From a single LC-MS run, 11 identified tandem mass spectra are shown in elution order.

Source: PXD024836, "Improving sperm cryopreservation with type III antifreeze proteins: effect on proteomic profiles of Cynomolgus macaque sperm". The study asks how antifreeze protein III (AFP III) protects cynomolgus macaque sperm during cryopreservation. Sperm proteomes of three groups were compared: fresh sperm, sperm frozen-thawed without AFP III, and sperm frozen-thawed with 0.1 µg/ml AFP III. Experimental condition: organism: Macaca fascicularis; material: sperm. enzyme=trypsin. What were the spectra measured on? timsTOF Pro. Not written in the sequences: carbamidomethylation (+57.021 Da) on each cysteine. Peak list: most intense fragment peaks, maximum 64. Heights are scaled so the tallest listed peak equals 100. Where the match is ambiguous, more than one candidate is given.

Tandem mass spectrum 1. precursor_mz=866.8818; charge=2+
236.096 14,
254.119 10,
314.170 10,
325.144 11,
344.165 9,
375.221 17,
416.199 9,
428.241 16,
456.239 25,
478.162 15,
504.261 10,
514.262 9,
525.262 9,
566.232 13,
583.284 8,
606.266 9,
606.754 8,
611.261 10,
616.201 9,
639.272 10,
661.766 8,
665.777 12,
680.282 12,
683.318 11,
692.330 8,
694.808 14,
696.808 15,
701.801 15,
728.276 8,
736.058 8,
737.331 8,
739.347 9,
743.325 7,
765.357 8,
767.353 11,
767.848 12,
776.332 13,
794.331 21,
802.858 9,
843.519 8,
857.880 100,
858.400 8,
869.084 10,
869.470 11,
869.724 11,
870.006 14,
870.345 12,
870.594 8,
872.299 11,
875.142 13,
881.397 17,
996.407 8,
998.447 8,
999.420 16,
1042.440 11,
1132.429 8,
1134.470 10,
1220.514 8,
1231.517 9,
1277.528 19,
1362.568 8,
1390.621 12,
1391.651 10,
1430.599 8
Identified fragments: y(3) 375.221, y(4) 504.261, y(6) 692.330, y(9) 996.407, y(11) 1220.514, y(12) 1277.528, y(12)^2+ 639.272, y(13) 1390.621, b(5) 456.239, b(10) 881.397, b(4)-H2O 325.144, b(13)-H2O^2+ 606.266, precursor-H2O^2+ 857.880
Suggested sequence: EAAALGSHGSCSTEVEK - probable, 90%
Modifications: only the fixed ones
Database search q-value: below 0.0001

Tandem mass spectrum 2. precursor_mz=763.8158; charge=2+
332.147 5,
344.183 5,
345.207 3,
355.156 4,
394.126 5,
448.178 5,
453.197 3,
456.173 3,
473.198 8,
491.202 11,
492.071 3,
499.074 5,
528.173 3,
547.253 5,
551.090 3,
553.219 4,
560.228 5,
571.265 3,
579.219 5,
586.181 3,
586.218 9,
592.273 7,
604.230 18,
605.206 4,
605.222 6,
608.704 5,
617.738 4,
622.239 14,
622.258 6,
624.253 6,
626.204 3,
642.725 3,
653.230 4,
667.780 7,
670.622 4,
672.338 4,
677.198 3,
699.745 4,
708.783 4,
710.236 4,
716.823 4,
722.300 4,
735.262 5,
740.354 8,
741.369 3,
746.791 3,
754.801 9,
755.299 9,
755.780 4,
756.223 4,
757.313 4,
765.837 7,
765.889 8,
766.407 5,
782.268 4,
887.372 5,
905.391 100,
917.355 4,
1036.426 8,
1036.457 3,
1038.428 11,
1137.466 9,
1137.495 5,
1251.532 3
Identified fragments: y(3) 345.207, y(5) 592.273, y(8) 905.391, y(8)^2+ 453.197, y(9) 1036.457, y(10) 1137.495, y(11) 1251.532, b(5) 491.202, b(6) 622.258, y(8)-H2O 887.372, y(12)-H2O^2+ 667.780, b(5)-H2O 473.198, b(6)-H2O 604.230, b(6)-NH3 605.222, b(9)-H2O 917.355, precursor-NH3^2+ 755.299
Suggested sequence: SSTNTMPESSCTPK - probable, 90%
Modifications: only the fixed ones
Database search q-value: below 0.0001

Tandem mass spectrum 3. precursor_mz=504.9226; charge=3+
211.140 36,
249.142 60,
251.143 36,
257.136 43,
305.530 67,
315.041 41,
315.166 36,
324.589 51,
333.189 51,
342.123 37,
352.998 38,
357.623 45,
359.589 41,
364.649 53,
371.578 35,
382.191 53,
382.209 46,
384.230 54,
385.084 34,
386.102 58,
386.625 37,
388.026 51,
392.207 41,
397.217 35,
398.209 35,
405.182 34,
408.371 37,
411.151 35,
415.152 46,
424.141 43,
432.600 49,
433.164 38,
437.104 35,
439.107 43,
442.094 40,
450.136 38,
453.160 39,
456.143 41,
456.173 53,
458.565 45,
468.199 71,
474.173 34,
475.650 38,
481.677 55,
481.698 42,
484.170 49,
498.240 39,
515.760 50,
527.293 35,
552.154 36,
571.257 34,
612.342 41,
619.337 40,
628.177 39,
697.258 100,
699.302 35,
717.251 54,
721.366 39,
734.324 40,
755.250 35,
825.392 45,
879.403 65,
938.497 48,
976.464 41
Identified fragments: y(5) 619.337, y(7) 879.403, y(8) 976.464, y(12)^2+ 721.366, b(7)^2+ 382.209
Suggested sequence: ASLHKPEMETELK - probable, 90%
Modifications: none
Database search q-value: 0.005

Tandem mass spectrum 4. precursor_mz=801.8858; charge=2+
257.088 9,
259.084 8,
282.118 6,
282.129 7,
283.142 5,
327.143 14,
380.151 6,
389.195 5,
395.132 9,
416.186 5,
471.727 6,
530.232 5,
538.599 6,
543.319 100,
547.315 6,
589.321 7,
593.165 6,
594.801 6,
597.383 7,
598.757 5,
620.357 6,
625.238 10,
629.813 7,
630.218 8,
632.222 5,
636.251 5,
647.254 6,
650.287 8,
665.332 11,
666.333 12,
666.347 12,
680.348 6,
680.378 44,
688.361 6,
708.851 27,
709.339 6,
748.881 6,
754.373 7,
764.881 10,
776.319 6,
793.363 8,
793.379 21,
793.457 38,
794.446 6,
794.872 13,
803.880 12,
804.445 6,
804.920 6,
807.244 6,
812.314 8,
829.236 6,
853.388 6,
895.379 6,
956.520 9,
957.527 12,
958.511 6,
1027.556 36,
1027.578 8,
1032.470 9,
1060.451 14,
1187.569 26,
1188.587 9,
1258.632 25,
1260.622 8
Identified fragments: y(5) 543.319, y(6) 680.378, y(7) 793.457, y(8) 956.520, y(9) 1027.556, y(10) 1187.569, y(11) 1258.632, y(11)^2+ 629.813, y(12)^2+ 665.332, y(13)^2+ 708.851, b(4) 416.186, b(6) 647.254, b(9) 1060.451, b(3)-H2O 327.143, precursor-NH3^2+ 793.379, int CAY 395.132
Suggested sequence: WSAACAYLHPALSR - secure, 99%
Modifications: only the fixed ones
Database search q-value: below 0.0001

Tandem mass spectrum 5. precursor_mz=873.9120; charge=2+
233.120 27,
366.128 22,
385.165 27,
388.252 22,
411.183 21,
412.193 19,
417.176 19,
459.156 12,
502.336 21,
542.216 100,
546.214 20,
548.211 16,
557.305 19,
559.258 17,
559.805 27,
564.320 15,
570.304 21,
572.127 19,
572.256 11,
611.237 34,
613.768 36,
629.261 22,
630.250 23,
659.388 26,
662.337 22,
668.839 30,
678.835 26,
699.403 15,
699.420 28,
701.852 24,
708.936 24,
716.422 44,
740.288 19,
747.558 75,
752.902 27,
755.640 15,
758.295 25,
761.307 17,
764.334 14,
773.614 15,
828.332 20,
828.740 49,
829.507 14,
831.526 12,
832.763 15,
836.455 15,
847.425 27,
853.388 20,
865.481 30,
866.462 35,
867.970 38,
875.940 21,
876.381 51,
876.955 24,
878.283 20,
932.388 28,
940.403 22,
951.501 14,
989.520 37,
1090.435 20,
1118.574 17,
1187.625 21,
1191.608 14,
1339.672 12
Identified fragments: y(3) 388.252, y(7) 716.422, y(8) 829.507, y(9) 989.520, y(10) 1118.574, b(4) 411.183, b(5) 542.216, b(6) 629.261, b(7) 758.295, y(7)-NH3 699.403, b(6)-H2O 611.237, b(7)-H2O 740.288
Suggested sequence: [Gln->pyro-Glu]-QVAEMSECLGSALIQK - probable, 90%
Modifications: cyclisation to pyroglutamate on the N-terminus
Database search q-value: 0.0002

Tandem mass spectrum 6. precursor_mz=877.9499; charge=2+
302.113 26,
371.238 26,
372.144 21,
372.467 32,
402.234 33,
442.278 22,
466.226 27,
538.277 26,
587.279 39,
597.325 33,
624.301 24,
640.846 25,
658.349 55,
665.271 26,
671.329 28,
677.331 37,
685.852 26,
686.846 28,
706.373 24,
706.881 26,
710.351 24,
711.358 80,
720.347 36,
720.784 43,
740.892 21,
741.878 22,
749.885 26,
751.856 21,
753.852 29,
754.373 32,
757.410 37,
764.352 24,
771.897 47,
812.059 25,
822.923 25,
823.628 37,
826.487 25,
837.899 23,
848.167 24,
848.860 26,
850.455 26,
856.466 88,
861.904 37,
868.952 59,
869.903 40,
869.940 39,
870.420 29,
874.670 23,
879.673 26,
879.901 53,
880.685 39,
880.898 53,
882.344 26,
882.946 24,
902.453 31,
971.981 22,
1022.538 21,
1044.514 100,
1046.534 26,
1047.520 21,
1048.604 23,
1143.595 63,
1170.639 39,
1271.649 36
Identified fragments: y(3) 371.238, y(4) 442.278, y(6) 658.349, y(7) 757.410, y(10) 1044.514, y(11) 1143.595, y(12) 1271.649, b(7) 711.358, b(5)-H2O 466.226, precursor-H2O^2+ 868.952
Suggested sequence: GPLSEQVSEAVSEAVPR - probable, 90%
Modifications: none
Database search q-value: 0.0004

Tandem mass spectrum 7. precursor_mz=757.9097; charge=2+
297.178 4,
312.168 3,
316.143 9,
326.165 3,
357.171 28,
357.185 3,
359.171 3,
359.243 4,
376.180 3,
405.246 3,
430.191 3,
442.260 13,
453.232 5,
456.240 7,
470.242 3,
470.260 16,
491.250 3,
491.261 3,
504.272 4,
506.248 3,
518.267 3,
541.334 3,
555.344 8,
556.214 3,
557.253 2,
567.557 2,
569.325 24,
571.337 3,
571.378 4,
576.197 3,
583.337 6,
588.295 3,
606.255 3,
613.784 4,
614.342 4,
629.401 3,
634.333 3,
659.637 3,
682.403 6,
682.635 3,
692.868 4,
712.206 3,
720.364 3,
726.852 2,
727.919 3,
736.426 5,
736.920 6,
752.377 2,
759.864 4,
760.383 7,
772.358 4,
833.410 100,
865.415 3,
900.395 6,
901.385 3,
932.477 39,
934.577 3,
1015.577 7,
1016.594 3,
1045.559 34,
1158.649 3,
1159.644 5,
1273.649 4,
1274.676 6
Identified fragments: y(4) 504.272, y(7) 833.410, y(8) 932.477, y(9) 1045.559, y(10) 1158.649, y(11) 1273.649, b(3) 357.171, b(4) 470.260, b(5) 583.337, b(6) 682.403, b(4)-NH3 453.232, a(4) 442.260, a(5) 555.344
Suggested sequence: IQDIIVPTMDTIR - probable, 90%
Modifications: none
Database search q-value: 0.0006

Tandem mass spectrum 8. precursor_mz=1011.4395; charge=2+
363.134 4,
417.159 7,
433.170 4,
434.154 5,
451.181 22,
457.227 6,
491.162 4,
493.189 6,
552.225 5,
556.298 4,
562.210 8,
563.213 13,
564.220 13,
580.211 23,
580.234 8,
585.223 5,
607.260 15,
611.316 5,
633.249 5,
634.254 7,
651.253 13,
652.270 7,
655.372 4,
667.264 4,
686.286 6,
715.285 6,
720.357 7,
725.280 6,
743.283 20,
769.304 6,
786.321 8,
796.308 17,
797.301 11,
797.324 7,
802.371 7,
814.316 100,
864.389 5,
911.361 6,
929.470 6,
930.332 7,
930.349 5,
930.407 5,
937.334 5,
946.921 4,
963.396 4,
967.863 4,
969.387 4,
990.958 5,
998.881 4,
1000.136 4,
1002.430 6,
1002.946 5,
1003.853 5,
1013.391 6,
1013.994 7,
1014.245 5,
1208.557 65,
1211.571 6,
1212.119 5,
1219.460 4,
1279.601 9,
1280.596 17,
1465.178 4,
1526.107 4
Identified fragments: y(5) 607.260, y(6) 720.357, y(10) 1208.557, y(11) 1279.601, b(4) 451.181, b(5) 580.211, b(6) 743.283, b(7) 814.316, b(8) 911.361, b(4)-H2O 433.170, b(5)-H2O 562.210, b(6)-H2O 725.280, b(7)-H2O 796.308, a(5) 552.225, a(6) 715.285, a(7) 786.321, precursor-H2O^2+ 1002.430, precursor-NH3^2+ 1002.946, int SEAE 417.159, int EAEY 493.189
Suggested sequence: YSEAEYAPPMYIAEMEK - probable, 90%
Modifications: none
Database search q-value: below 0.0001

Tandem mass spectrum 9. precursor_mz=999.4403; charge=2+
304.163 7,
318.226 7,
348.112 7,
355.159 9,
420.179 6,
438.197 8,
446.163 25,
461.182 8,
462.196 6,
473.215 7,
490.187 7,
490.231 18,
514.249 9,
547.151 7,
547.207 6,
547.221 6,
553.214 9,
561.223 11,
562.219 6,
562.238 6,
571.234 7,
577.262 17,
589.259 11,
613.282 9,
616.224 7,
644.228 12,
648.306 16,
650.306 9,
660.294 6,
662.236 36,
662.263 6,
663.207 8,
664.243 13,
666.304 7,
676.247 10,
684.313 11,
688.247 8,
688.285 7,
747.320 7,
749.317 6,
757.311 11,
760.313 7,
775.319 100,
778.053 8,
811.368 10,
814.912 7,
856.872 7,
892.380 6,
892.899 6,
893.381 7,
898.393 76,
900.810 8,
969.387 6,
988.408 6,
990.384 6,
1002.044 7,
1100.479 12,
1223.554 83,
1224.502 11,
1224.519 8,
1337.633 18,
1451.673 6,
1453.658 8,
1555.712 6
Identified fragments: y(2) 304.163, y(3) 490.231, y(4) 577.262, y(5) 648.306, y(6) 811.368, y(7) 898.393, y(10) 1223.554, y(12) 1451.673, y(14)^2+ 856.872, y(15)^2+ 892.380, b(4) 446.163, b(5) 547.221, b(6) 662.236, b(7) 775.319, b(10) 1100.479, y(3)-NH3 473.215, b(6)-H2O 644.228, b(7)-H2O 757.311, b(9)-H2O 969.387, a(7) 747.320, int CTDL 490.187
Suggested sequence: VDACTDLPDISYASWER - secure, 99%
Modifications: only the fixed ones
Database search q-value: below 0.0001

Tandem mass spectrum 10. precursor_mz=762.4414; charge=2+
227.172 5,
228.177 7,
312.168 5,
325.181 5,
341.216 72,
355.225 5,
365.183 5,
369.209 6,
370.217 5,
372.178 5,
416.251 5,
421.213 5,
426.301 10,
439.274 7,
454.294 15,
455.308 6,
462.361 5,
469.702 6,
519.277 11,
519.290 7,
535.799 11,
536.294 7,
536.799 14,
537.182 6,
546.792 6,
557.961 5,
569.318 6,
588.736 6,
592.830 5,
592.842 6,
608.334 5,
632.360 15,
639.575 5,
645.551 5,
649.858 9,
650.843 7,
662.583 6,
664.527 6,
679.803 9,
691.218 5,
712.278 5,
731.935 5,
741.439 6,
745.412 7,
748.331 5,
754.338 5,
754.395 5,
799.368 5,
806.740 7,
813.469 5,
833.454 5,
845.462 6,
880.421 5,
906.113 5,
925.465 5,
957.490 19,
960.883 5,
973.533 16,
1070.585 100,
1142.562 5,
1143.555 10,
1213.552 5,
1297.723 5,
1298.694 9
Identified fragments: y(5) 519.290, y(6) 632.360, y(10) 973.533, y(11) 1070.585, y(11)^2+ 535.799, y(13) 1297.723, b(2) 227.172, b(3) 341.216, b(4) 454.294, a(4) 426.301
Suggested sequence: ILNLPNGGIIGISSR - probable, 90%
Modifications: none
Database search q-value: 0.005

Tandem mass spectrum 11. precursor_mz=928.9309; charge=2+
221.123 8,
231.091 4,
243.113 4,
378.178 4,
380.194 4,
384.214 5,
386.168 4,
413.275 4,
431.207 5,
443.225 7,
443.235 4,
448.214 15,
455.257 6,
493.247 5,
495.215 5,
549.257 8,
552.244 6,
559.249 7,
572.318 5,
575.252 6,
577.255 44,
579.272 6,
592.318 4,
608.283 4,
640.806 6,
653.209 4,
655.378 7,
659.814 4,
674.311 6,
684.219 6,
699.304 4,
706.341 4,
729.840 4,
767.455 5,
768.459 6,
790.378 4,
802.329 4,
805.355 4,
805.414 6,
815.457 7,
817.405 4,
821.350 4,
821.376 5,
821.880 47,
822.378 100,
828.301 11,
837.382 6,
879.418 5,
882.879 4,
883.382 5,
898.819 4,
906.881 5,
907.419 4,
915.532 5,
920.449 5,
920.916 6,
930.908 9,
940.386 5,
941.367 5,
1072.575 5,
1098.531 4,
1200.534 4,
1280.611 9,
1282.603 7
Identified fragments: y(6) 706.341, y(7) 805.414, y(11) 1280.611, y(11)^2+ 640.806, b(4) 448.214, b(5) 577.255, b(6) 674.311, b(5)-H2O 559.249, a(2) 221.123
Suggested sequence: TFQAEPCAFVVDMSVR - probable, 85%; else another sequence or form - outside chance, 15%
Modifications: only the fixed ones
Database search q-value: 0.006